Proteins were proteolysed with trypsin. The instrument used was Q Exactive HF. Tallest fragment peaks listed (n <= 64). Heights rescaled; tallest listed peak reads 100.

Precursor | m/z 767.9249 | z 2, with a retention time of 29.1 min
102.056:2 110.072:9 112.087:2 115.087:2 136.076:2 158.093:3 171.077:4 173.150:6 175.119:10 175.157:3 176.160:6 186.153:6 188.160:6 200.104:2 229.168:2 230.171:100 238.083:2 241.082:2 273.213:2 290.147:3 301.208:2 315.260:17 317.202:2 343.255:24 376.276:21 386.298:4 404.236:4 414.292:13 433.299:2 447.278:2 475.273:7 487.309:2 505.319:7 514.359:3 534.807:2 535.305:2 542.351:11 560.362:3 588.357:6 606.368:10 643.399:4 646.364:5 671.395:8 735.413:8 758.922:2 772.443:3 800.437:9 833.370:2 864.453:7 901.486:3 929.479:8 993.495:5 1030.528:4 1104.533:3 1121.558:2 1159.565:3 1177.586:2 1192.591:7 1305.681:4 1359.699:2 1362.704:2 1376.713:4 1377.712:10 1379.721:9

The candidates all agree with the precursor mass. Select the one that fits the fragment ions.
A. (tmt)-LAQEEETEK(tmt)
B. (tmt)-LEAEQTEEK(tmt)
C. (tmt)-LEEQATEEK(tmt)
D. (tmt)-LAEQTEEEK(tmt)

The answer is A.

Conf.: secure
Fragment matches:
376.276: y1
505.319: y2
606.368: y3
735.413: y4
864.453: y5
993.495: y6
1121.558: y7
1192.591: y8
343.255: b1
414.292: b2
542.351: b3
671.395: b4
800.437: b5
929.479: b6
1030.528: b7
1159.565: b8
487.309: y2-H2O
588.357: y3-H2O
1104.533: y7-NH3
315.260: a1
386.298: a2
514.359: a3
643.399: a4
772.443: a5
901.486: a6
758.922: prec-H2O++
200.104: internal-AQ
102.056: imm(E)
230.171: tag ion